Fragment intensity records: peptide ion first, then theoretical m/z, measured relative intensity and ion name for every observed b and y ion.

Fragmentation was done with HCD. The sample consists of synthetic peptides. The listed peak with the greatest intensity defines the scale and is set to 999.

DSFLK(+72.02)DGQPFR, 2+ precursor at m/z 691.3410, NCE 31
175.119 778 y1
203.066 151 b2
322.187 48 y2
332.171 99 b5++
350.135 407 b3
419.240 534 y3
460.235 120 y7++
463.219 99 b4
516.777 68 y8++
547.299 67 y4
590.311 15 y9++
604.320 679 y5
663.335 37 b5
719.347 814 y6
919.463 999 y7
1032.547 287 y8
1179.616 100 y9
1207.563 14 b10

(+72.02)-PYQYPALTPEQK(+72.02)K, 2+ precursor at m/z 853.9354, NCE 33
147.113 82 y1
170.081 999 b1
333.145 508 b2
347.229 141 y2
458.261 89 y7++
461.203 306 b3
475.287 90 y3
542.306 21 y9++
604.330 46 y4
623.838 14 y10++
624.266 146 b4
701.383 899 y5
802.430 268 y6
915.515 93 y7
986.552 80 y8
1083.604 932 y9
1246.668 116 y10
1374.726 13 y11

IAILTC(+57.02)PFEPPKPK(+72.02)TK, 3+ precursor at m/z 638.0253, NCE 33
147.113 65 y1
185.128 480 b2
248.160 43 y2
298.213 150 b3
385.742 24 y6++
434.269 166 y7++
448.277 15 y3
545.329 243 y4
620.850 444 y10++
673.424 25 y5
770.477 97 y6
867.530 999 y7
996.572 72 y8
1143.641 56 y9
1240.694 520 y10

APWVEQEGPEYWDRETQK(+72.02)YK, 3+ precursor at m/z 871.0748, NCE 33
147.113 400 y1
169.097 541 b2
310.176 328 y2
355.176 628 b3
454.245 159 b4
510.292 188 y3
512.775 56 y7++
583.287 62 b5
744.859 107 y10++
857.907 176 y12++
886.418 844 y13++
950.939 264 y14++
1014.969 454 y15++
1024.542 200 y7
1079.490 999 y16++
1129.024 891 y17++
1222.064 394 y18++
1325.648 138 y9
1488.712 118 y10
1714.807 65 y12
1771.829 105 y13
1900.871 87 y14

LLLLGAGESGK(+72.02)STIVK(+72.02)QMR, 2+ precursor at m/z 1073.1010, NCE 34
175.119 267 y1
227.175 999 b2
306.159 100 y2
340.259 427 b3
434.218 196 y3
510.365 43 b5
634.334 300 y4
733.403 292 y5
846.487 131 y6
947.534 187 y7
1016.559 45 y18++
1034.566 545 y8
1234.682 109 y9
1291.704 357 y10
1378.736 475 y11
1507.778 143 y12
1564.800 478 y13
1635.837 171 y14
1692.859 566 y15
1805.943 72 y16

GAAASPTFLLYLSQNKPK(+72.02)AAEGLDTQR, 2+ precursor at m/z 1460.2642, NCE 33
175.119 145 y1
200.103 81 b3
358.172 54 b5
404.225 430 y3
519.252 69 y4
689.358 273 y6
816.425 102 b9
818.400 88 y7
889.437 162 y8
960.474 114 y9
996.013 91 y17++
1257.643 999 y11
1258.655 352 b24++
1281.682 225 y22++
1325.198 108 y23++
1385.738 177 y12
1499.781 156 y13
1627.840 94 y14
1714.872 447 y15
1827.956 154 y16
1991.019 266 y17

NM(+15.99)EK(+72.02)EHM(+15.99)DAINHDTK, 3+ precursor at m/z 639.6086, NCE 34
147.113 230 y1
248.160 999 y2
262.086 412 b2
500.246 308 y4
614.289 488 y5
727.373 419 y6
763.849 373 y12++
798.410 253 y7

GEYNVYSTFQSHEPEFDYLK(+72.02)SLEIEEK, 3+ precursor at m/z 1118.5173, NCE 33
147.113 317 y1
187.071 519 b2
276.155 452 y2
350.135 384 b3
405.198 400 y3
464.178 397 b4
518.282 562 y4
563.246 397 b5
647.325 344 y5
760.409 294 y6
847.441 999 y7
1047.557 671 y8
1160.641 253 y9
1323.704 217 y10
1811.895 441 y14

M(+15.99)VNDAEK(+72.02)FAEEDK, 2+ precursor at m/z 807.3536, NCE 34
147.113 689 y1
247.111 477 b2
262.140 496 y2
361.154 451 b3
391.182 341 y3
476.181 382 b4
520.225 387 y4
591.262 997 y5
738.330 999 y6
938.447 943 y7
1067.489 526 y8
1138.526 731 y9
1253.553 410 y10
1367.596 812 y11

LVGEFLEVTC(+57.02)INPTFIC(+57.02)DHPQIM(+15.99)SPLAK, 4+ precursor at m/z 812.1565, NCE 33
147.113 676 y1
213.160 898 b2
218.150 548 y2
270.181 304 b3
331.234 146 y3
399.224 290 b4
428.287 732 y4
500.778 146 y9++
515.319 232 y5
546.292 248 b5
659.376 300 b6
662.354 186 y6
775.438 118 y7
788.419 929 b7
887.487 411 b8
988.535 189 b9
1000.550 999 y9
1137.609 433 y10

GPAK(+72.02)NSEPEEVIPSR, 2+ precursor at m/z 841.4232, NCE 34
155.081 154 b2
175.119 170 y1
226.119 119 b3
262.151 30 y2
359.204 703 y3
426.235 173 b4
472.288 197 y4
540.278 51 b5
571.356 96 y5
627.310 17 b6
628.810 12 y11++
700.399 92 y6
756.352 43 b7
812.912 14 y14++
829.441 23 y7
926.494 999 y8
1055.537 194 y9
1111.490 16 b10
1142.569 457 y10
1210.559 13 b11
1256.612 577 y11
1456.728 92 y12
1527.765 119 y13

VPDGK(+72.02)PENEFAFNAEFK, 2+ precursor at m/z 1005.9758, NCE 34
147.113 827 y1
197.128 377 b2
294.181 902 y2
312.155 411 b3
369.177 311 b4
494.261 374 y4
569.293 755 b5
608.304 580 y5
755.372 467 y6
826.409 439 y7
973.478 562 y8
1442.659 999 y12

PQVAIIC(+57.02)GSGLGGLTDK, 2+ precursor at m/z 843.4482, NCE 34
147.113 135 y1
226.119 999 b2
262.140 31 y2
325.187 259 b3
363.187 44 y3
396.224 286 b4
509.308 84 b5
533.293 54 y5
590.314 98 y6
760.420 31 y8
847.452 21 y9
904.473 82 y10
1064.504 87 y11
1177.588 69 y12
1290.672 33 y13
1323.709 27 b14
1361.709 31 y14
1460.778 18 y15

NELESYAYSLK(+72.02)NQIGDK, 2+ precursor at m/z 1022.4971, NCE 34
147.113 96 y1
244.093 999 b2
262.140 79 y2
319.161 425 y3
357.177 682 b3
432.245 268 y4
486.219 147 b4
560.304 174 y5
573.251 52 b5
674.347 488 y6
736.315 41 b6
807.352 51 b7
874.463 440 y7
970.415 14 b8
987.547 262 y8
1057.447 11 b9
1074.579 623 y9
1237.642 600 y10
1308.679 540 y11
1471.743 213 y12
1558.775 269 y13
1687.817 142 y14
1800.901 32 y15